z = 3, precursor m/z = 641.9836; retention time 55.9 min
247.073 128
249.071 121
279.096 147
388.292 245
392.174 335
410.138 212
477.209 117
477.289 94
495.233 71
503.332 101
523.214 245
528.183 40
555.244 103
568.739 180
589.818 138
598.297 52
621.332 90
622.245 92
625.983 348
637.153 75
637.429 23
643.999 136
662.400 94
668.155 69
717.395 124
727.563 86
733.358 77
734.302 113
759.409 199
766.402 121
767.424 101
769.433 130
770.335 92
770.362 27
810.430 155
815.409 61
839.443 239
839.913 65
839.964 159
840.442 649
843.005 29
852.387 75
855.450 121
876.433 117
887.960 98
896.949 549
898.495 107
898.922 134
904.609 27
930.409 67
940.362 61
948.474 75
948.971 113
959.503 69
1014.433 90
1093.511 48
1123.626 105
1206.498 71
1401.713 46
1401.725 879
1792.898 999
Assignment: MDYLYDKVETYDKLK (confidence 99%)
Elemental formula: C88H134N18O28S
Bond coverage: 7 of 14
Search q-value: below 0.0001
Measured neutral mass: 1922.929 Da
What each peak is:
b2: 247.073
y3: 388.292
b3: 410.138
b4: 523.214
DYLY internal: 555.244
y6: 767.424
y13++: 839.443
y14-H2O++: 887.960
y14++: 896.949
y9: 1123.626
y11: 1401.725
y14: 1792.898

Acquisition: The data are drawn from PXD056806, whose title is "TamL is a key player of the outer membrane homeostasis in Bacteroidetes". Sample from Flavobacterium johnsoniae. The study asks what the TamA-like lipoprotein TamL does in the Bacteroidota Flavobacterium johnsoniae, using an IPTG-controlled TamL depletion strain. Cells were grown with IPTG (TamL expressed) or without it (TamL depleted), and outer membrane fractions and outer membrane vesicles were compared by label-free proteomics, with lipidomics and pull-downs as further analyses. Experimental condition: medium: CYE medium. Proteins were proteolysed with trypsin. Measurements were performed with timsTOF Pro as the instrument.